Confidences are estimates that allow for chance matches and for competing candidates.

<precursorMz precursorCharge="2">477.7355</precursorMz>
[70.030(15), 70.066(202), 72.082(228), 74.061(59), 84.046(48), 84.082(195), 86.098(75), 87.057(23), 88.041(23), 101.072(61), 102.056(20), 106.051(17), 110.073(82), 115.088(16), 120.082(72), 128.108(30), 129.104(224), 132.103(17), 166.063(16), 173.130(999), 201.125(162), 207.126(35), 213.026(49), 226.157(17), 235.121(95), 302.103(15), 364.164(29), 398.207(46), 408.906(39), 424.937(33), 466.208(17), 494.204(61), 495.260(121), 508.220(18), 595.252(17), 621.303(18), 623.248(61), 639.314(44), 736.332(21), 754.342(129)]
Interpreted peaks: 132.103 is y1, 398.207 is y3, 495.260 is y4, 639.314 is y6, 754.342 is y7, 201.125 is b2, 621.303 is y6-H2O, 736.332 is y7-H2O, 74.061 is a1, 173.130 is a2, 207.126 is int(PH-CO), 235.121 is int(PH), 364.164 is int(PHE), 70.066 is immonium P, 72.082 is immonium V, 84.046 is immonium E-H2O, 86.098 is immonium L/I, 88.041 is immonium D, 102.056 is immonium E, 110.073 is immonium H
Candidate: TVDGSPHEL [0.99]
Mods: none
Calculated mass: 953.4454 Da
Matched intensity: 71%
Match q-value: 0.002
Taxon: Homo sapiens
Measured neutral mass: 953.456 Da
Order taken from the database: T1-V2, G4-S5, H7-E8

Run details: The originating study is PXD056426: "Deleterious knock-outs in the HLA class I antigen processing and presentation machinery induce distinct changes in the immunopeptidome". This sample is of Homo sapiens origin. Sample conditions: strain: HAP1; material: cultured cells; extract: HLA class I immunopeptides (W6/32 immunoprecipitation). Undigested sample; no protease applied. MS/MS on Q Exactive HF, fragmentation by HCD.